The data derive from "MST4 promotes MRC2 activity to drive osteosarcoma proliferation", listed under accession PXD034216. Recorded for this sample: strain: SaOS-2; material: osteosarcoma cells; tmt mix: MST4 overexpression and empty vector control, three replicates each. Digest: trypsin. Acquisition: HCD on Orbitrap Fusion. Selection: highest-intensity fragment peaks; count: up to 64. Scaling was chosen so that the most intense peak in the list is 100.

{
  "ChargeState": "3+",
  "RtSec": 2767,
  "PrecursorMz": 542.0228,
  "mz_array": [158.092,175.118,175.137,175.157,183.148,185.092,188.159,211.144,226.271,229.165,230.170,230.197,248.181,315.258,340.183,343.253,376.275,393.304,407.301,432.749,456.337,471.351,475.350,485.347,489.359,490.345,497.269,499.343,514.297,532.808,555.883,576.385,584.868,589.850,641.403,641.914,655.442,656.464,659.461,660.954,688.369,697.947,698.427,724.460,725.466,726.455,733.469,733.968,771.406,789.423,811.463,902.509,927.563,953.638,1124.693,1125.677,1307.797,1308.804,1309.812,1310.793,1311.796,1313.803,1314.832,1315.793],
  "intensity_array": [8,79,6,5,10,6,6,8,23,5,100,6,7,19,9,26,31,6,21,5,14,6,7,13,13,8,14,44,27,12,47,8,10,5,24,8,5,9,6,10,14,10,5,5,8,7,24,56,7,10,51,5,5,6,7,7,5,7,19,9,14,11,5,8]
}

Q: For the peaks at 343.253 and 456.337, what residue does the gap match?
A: The separation is 113.084, consistent with leucine or isoleucine (L/I) at residue mass 113.084.

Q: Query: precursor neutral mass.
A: 1623.047 Da, calculated as (m/z − 1.00728) × 3.

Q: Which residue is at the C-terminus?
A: R, that is, arginine.

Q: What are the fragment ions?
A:
| m/z | ion |
|---|---|
| 158.092 | y1-NH3 |
| 175.118 | y1 |
| 183.148 | int(IP-CO) |
| 185.092 | int(PS) |
| 211.144 | int(IP) |
| 230.170 | cleaved tag |
| 315.258 | a1 |
| 340.183 | int(PLE) |
| 343.253 | b1 |
| 407.301 | b3++ |
| 456.337 | b2 |
| 471.351 | int(LK[TMT6plex]) |
| 497.269 | y4-NH3 |
| 499.343 | b5++ |
| 514.297 | y4 |
| 555.883 | b6++ |
| 584.868 | y8++ |
| 641.403 | y9++ |
| 660.954 | b8++ |
| 725.466 | b9++ |
| 811.463 | y7 |

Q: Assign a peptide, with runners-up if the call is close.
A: [TMT6plex]-ILK[TMT6plex]PSIPLER
Estimated confidence: confident, 99%

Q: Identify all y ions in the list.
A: y1, y4, y7, y8 and y9.

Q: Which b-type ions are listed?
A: b1, b2, b3, b5, b6, b8 and b9.

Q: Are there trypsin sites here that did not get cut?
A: No site was missed.